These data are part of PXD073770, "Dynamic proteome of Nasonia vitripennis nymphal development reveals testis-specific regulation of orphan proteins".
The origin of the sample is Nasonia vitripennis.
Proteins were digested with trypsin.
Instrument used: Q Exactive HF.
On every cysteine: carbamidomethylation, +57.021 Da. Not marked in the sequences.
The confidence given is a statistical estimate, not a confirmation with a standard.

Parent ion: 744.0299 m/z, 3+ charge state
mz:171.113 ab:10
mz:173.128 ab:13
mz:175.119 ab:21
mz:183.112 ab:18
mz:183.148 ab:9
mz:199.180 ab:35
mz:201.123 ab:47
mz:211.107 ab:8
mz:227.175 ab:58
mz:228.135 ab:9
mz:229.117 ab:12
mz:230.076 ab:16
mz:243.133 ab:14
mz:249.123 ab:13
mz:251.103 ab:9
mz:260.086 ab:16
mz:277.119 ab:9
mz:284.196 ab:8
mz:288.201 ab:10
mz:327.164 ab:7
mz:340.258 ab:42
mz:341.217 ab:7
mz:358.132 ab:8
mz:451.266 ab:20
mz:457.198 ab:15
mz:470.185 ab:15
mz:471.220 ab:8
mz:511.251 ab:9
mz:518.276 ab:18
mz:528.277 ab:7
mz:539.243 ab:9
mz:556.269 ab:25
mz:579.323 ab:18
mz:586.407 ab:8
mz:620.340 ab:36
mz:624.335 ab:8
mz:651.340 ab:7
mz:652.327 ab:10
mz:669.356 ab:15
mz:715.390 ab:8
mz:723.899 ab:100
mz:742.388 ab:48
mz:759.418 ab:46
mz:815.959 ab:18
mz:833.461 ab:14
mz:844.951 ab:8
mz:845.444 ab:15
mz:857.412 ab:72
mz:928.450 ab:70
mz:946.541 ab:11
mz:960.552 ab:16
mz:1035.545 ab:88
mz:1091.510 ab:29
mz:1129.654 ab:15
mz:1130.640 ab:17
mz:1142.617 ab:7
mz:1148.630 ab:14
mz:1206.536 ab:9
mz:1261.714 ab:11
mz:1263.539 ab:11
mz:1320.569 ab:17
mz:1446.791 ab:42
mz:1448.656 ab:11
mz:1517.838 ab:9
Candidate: VNDNIILGAGGDYADYQYLR (0.99)
PTMs: none
Error: -1.0 ppm
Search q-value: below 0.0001
Species: Nasonia vitripennis
Peaks accounted for: 175.119 -> y1 | 288.201 -> y2 | 451.266 -> y3 | 579.323 -> y4 | 742.388 -> y5 | 857.412 -> y6 | 928.450 -> y7 | 1091.510 -> y8 | 1206.536 -> y9 | 1320.569 -> y11 | 1448.656 -> y13 | 556.269 -> b5 | 669.356 -> b6 | 539.243 -> b5-NH3 | 651.340 -> b6-H2O | 652.327 -> b6-NH3 | 528.277 -> a5 | 230.076 -> GGD internal | 284.196 -> ILG internal | 341.217 -> NII internal
Likely interfering peptide: ILLLPNYTSNLVK/2 at m/z 744.45, with 227.175 -> b2 | 340.258 -> b3 | 1035.545 -> y9 | 1148.630 -> y10 | 1261.714 -> y11